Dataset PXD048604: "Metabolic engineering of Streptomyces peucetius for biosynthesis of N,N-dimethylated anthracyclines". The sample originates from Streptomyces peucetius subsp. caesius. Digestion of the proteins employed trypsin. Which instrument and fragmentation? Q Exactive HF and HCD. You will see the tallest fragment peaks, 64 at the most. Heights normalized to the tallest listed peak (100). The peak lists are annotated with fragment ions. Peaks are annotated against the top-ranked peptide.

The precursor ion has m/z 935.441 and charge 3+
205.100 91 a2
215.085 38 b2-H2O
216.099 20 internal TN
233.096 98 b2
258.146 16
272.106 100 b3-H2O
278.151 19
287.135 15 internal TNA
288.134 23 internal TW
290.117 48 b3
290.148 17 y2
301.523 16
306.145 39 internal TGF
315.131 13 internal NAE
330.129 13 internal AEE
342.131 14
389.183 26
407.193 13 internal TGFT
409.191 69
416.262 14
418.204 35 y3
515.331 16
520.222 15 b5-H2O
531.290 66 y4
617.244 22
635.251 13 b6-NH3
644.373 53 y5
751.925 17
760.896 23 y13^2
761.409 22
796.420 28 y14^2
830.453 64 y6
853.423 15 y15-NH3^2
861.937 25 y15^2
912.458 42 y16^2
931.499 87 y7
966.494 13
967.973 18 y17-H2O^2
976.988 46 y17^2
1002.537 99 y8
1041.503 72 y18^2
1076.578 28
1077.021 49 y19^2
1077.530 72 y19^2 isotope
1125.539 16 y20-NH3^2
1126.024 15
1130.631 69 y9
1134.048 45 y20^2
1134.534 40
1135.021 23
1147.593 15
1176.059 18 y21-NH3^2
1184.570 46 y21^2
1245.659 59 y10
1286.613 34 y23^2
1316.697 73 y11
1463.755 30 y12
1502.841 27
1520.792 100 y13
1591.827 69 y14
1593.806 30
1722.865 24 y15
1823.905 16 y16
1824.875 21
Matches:
  MTGFTNAEETMAGFADKATWLLQDR - 99%
Mods: none | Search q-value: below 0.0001 | Neutral mass: 2803.301 Da | Order not shown by the fragments: M1-T2, D24-R25